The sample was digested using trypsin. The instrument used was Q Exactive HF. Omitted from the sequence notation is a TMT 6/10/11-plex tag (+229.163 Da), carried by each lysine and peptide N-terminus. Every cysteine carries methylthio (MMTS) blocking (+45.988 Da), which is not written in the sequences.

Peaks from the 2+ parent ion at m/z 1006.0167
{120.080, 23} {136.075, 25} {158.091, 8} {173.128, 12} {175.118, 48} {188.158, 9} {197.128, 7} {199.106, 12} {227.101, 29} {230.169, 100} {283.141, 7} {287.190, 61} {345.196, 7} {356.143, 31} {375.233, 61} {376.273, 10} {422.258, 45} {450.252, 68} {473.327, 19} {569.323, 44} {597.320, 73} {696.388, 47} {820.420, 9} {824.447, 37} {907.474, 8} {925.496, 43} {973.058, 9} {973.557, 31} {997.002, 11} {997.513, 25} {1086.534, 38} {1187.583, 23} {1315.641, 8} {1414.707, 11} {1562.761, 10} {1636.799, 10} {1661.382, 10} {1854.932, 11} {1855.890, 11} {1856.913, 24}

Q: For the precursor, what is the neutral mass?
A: The m/z less the proton mass (1.00728), all multiplied by 2, is 2010.019 Da.

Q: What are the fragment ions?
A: y1 (175.118); y3 (375.233); y9 (1086.534); y10 (1187.583); y11 (1315.641); y12 (1414.707); b1 (287.190); b2 (450.252); b3 (597.320); b4 (696.388); b5 (824.447); b6 (925.496); b12 (1636.799); y1-NH3 (158.091); b6-H2O (907.474); a2 (422.258); a3 (569.323); p-H2O^2 (997.002); internal TP (199.106); internal PE (227.101); internal PEE (356.143); Imm-F (120.080); Imm-Y (136.075); cleaved tag (230.169)

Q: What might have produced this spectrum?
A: GYFVQTPEELQDSLR
Match confidence: confident, 99%

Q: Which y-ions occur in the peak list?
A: y1, y3, y9, y10, y11 and y12.

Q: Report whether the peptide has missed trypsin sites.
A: No.

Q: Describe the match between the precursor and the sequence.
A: Error -3.6 ppm vs. calculated m/z 1006.0203.

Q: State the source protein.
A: 2-hydroxyacyl-CoA lyase 1 (Hacl1, Q8CHM7, Rattus norvegicus), residues 532 to 546; the same sequence is also encoded elsewhere (other genes: 1).